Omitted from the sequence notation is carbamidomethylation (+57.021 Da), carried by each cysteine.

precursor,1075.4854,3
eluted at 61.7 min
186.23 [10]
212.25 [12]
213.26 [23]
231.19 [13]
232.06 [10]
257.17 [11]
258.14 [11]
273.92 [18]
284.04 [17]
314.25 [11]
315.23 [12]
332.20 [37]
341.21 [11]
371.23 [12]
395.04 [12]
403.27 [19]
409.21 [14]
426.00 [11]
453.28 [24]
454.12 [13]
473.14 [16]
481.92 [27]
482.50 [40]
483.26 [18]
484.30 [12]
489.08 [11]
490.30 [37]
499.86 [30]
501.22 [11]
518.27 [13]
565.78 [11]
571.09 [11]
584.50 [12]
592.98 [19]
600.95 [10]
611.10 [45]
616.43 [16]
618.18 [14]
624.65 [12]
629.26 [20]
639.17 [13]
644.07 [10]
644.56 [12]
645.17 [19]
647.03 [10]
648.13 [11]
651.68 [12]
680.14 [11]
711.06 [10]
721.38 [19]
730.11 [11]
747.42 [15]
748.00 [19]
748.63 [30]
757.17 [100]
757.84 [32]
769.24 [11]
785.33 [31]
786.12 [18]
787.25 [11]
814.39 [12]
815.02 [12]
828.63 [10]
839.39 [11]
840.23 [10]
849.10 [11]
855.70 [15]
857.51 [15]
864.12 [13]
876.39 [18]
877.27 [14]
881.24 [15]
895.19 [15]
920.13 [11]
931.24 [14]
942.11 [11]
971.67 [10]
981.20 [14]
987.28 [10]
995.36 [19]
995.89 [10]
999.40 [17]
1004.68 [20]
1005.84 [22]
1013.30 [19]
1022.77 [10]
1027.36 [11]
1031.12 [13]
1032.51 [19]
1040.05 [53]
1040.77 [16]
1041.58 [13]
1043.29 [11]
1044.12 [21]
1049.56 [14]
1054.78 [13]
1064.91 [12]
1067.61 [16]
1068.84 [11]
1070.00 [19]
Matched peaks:
y3 +GQK: 332.20
y4 +A: 403.27
y5 +S: 490.30
y7 +EQ: 747.42
y8 +E: 876.39
y9 +Q: 1004.68
y15^2: 757.17
y16^2 +G: 785.33
y21^2: 1040.05
b5: 518.27
b16^2: 828.63
Peptide matches:
- EETGTEPADSEPLELGGPGAGPEQEEQSAGQK (confidence 0.90)
Modified residues: none
Monoisotopic mass: 3223.4277 Da
Error: +2.1 ppm
Explained intensity: 21%
Source protein: Hypoxia up-regulated protein 1 (Hyou1, Q9JKR6)
Location: 960-991
Measured neutral mass: 3223.434 Da
Stretches of unproven order: E1-T5, E6-E11, P12-G16, P18-E23, E26-Q27, G30-K32

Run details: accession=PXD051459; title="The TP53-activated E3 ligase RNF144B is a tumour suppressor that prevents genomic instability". The material is from Mus musculus. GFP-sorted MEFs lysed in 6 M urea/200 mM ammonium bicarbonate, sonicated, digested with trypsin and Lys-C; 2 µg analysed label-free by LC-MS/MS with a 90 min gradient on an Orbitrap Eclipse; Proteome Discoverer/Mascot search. Conditions of this sample: material: oncogene-expressing (E1A, HRas G12V) mouse embryonic fibroblasts; genotype: control shRNA (Renilla); medium: DMEM with 10% FBS. The protease here was trypsin. Data were collected with HCD fragmentation on Orbitrap Eclipse. Low-resolution MS/MS; allow 0.5 m/z on fragment masses.